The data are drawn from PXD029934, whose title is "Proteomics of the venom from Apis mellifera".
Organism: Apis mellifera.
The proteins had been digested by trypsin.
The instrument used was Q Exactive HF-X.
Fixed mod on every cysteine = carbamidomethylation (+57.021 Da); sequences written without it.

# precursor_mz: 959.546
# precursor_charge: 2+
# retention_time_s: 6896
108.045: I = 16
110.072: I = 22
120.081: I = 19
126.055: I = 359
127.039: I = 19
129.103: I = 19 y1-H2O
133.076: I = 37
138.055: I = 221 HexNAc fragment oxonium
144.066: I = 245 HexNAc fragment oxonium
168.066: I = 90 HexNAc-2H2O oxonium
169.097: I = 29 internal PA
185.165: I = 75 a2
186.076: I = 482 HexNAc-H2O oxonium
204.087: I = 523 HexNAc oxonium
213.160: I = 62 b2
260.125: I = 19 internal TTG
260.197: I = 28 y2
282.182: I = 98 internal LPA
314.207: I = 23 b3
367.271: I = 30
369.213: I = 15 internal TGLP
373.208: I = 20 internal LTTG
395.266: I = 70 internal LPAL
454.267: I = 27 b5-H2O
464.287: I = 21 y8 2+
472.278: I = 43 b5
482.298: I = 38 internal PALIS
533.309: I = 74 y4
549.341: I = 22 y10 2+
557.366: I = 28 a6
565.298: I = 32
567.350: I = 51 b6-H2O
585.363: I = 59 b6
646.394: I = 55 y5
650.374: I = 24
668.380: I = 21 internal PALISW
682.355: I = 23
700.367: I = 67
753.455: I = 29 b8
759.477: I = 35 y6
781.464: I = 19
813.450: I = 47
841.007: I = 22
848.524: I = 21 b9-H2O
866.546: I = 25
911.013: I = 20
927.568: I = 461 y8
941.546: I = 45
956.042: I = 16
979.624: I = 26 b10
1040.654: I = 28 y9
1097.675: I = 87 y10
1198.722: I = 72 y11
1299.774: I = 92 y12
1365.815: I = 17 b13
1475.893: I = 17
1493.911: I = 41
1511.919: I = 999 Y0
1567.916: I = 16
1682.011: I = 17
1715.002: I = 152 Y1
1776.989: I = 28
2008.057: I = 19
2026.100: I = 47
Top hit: VLTTGLPALISWIK with O-linked sugar of composition HexNAc2 (+406.159 Da) (unlocalised), highly likely
Neutral mass: 1917.077 Da